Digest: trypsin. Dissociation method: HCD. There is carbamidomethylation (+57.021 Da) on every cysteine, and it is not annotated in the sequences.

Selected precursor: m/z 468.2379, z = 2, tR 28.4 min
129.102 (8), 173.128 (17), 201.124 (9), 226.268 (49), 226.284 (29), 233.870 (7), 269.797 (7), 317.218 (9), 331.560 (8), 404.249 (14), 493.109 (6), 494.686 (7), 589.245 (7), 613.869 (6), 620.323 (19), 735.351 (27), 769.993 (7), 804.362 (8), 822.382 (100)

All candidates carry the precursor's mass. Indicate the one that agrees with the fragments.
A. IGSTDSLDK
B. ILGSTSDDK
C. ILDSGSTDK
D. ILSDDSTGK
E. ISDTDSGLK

Answer: E

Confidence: very strong
Peak identities: y1-18 at 129.102 | a2 at 173.128 | b2 at 201.124 | y3 at 317.218 | y4 at 404.249 | y6 at 620.323 | y7 at 735.351 | y8 at 822.382